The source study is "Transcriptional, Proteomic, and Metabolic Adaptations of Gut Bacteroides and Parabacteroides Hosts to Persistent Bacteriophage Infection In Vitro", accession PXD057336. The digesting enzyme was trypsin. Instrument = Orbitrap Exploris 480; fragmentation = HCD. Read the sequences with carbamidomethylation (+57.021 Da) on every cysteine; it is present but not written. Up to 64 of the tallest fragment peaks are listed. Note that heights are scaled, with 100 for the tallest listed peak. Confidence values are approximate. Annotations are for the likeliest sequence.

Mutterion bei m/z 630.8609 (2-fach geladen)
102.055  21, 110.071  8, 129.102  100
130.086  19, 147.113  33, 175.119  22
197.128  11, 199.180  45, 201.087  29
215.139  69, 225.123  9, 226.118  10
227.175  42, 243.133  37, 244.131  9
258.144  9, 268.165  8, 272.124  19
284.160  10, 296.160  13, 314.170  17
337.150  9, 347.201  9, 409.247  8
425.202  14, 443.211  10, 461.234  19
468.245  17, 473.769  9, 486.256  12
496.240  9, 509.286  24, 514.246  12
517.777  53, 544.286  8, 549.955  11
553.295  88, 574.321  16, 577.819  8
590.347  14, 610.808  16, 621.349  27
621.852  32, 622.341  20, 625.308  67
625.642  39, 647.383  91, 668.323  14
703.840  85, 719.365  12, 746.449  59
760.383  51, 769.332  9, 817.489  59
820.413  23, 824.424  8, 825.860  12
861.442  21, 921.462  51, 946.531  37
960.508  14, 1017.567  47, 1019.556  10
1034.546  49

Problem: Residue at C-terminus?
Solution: Arginine, i.e. R.

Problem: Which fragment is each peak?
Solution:
* 175.119 = y1
* 347.201 = y3
* 719.365 = y6
* 820.413 = y7
* 921.462 = y8
* 461.234 = y8(2+)
* 1034.546 = y9
* 517.777 = y9(2+)
* 574.321 = y10(2+)
* 227.175 = b2
* 199.180 = a2
* 621.852 = parent-H2O(2+)
* 622.341 = parent-NH3(2+)
* 102.055 = Imm-E

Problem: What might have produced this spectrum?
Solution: LIITTEKDATR
Match probability: 99%
Not ruled out: -
Apparently also in the isolation window: ELAEAVGSTVKR, charge 2, m/z 630.35; its peaks: b2 243.133, b3 314.170, b4 443.211, b5 514.246, y6 647.383, y7 746.449, y8 817.489, y9 946.531, y10 1017.567